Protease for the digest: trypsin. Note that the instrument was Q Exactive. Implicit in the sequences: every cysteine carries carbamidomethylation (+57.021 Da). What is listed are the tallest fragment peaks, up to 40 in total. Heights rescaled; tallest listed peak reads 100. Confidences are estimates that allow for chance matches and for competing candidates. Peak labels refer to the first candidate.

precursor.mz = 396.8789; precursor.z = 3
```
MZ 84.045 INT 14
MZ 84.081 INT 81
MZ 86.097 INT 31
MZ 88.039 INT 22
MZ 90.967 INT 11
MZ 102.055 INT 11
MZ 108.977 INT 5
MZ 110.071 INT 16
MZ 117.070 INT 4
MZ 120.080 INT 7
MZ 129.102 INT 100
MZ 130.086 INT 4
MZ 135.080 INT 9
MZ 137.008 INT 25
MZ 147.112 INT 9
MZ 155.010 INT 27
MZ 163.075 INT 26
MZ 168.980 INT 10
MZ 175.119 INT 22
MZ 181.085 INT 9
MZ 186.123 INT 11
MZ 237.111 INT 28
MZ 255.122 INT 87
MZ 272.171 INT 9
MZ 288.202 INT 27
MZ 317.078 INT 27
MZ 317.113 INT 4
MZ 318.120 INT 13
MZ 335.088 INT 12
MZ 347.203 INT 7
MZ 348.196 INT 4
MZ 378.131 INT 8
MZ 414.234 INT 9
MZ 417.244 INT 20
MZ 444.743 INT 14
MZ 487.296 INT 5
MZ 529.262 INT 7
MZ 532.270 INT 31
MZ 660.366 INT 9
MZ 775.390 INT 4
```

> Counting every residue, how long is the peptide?
It has 10 residues.

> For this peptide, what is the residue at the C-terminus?
R, arginine.

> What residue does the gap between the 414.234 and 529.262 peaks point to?
The observed gap, 115.028, agrees with the residue mass of aspartate (D), 115.027.

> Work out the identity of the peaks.
175.119 -> y1 | 288.202 -> y2 | 417.244 -> y3 | 532.270 -> y4 | 660.366 -> y5 | 775.390 -> y6 | 444.743 -> y7(2+) | 414.234 -> b4 | 529.262 -> b5 | 88.039 -> a1 | 84.045 -> imm E-18 | 84.081 -> imm K-17 | 86.097 -> imm L/I | 102.055 -> imm E

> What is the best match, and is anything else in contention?
DGKLDKDEIR
Match confidence: confident

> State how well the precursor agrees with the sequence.
Taking 396.8788 as the calculated m/z, the error equals +0.2 ppm.